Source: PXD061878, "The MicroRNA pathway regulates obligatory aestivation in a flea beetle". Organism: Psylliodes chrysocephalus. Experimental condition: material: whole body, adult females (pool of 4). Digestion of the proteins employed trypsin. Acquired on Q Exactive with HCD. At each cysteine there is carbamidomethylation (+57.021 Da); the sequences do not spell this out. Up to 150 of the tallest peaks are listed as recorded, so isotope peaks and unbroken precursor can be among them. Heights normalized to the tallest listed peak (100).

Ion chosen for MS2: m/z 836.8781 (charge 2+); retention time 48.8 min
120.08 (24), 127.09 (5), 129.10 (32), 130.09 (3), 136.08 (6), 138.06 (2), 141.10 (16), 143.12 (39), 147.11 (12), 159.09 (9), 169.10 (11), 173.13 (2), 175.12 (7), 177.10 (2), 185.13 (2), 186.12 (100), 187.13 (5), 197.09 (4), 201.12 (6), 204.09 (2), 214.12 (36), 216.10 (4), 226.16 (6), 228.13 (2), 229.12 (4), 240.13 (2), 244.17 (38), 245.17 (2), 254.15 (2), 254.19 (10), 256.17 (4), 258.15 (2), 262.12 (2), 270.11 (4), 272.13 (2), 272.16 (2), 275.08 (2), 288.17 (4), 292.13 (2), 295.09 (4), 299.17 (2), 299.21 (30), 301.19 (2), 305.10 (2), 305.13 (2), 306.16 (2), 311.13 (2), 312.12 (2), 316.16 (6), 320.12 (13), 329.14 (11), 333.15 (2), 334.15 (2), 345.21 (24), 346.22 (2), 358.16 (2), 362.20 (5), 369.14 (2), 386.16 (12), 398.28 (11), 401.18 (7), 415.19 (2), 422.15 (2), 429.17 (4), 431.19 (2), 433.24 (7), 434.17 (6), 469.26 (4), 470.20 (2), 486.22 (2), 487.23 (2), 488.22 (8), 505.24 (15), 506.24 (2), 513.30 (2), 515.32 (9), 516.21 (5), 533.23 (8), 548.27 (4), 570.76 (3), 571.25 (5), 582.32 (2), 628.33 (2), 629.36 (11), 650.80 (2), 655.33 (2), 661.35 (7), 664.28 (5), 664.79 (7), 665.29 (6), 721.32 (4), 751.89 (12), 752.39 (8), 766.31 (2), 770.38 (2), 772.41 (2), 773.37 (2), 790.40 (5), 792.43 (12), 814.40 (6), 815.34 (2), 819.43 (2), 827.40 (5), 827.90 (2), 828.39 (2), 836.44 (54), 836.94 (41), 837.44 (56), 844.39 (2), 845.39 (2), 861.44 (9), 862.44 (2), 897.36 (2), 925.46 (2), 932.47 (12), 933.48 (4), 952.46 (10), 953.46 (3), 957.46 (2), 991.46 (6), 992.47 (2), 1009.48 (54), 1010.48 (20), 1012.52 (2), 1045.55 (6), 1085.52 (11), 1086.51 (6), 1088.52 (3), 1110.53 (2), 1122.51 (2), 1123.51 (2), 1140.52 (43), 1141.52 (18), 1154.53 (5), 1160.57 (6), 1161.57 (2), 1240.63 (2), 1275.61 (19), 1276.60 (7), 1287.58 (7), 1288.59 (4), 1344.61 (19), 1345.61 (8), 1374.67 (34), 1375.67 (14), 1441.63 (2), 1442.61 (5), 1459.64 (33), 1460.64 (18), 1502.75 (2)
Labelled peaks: y(1) +K at 147.11, y(2) +P at 244.17, y(3) +T at 345.21, y(5) +GL at 515.32, y(6) +N at 629.36, y(7) +Y at 792.43, y(8) +C at 952.46, y(9) +G at 1009.48, y(9)(2+) at 505.24, y(10) +M at 1140.52, y(10)(2+) at 570.76, y(11) +F at 1287.58, y(12) +G at 1344.61, y(13) +D at 1459.64, b(2) +NV at 214.12, b(3) +D at 329.14, b(4) +G at 386.16, b(5) +F at 533.23, b(6) +M at 664.28, y(1)-H2O at 129.10, y(1)-NH3 at 130.09, y(2)-H2O at 226.16, y(9)-H2O at 991.46, y(10)-H2O at 1122.51, y(13)-H2O at 1441.63, y(13)-NH3 at 1442.61, y(13)-H2O(2+) at 721.32, b(2)-NH3 at 197.09, b(3)-H2O at 311.13, b(3)-NH3 at 312.12, b(4)-NH3 at 369.14, b(5)-NH3 at 516.21, a(2) at 186.12, int(VDG) at 272.13, int(DGF) at 320.12, imm. F at 120.08, imm. Y at 136.08, a(2) 13C at 187.13, y(2) 13C at 245.17, y(3) 13C at 346.22, y(8) 13C at 953.46, y(9)-H2O 13C at 992.47, y(9) 13C at 1010.48, y(10)-H2O 13C at 1123.51, y(10) 13C at 1141.52, y(12) 13C at 1345.61, y(13) 13C at 1460.64
Candidate: NVDGFMGCYNGLTPK
P(correct): 0.99
Chemical formula: C72H109N19O23S2
Mass error: +1.9 ppm
Cleavages seen: 12 of 14
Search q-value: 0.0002
Species: Psylliodes chrysocephalus
Neutral mass: 1671.742 Da
Order not shown by the fragments: N1-V2, G11-L12